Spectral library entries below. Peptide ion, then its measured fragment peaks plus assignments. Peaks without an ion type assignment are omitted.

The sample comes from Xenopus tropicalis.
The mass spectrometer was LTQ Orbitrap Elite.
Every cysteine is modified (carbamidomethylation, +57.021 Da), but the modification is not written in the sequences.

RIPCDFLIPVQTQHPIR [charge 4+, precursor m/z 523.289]
(169.133,5610) <internal PV-28>;
(175.119,2351) <y1>;
(197.129,2661) <internal PV>;
(211.144,429) <internal IP>;
(228.134,414) <internal VQ>;
(233.164,2854) <internal FL-28>;
(242.196,294) <a2>;
(261.161,1459) <internal FL>;
(270.191,1522) <b2>;
(288.203,280) <y2>;
(325.187,1914) <internal PVQ>;
(359.205,288) <y9^3>;
(373.117,887) <internal PCD>;
(385.256,4338) <y3>;
(395.190,293) <b6^2>;
(431.239,717) <y7-18^2>;
(431.734,1544) <y7-17^2>;
(440.244,302) <y7^2>;
(489.778,1028) <y8^2>;
(527.278,338) <b4>;
(538.303,4700) <y9^2>;
(554.295,334) <internal PVQTQ>;
(625.276,306) <b5-17>;
(642.302,10000) <b5>;
(650.371,1871) <y5>;
(691.352,1030) <internal PVQTQH>;
(734.400,351) <y6-17>;
(751.420,5205) <y6>;
(761.376,390) <a6>;
(789.369,7212) <b6>;
(861.468,799) <y7-18>;
(862.455,1262) <y14^2>;
(874.458,3740) <a7>;
(879.478,7383) <y7>;
(902.455,7656) <b7>;
(978.541,1692) <y8>;
(1075.601,1268) <y9>
ID confidence: confident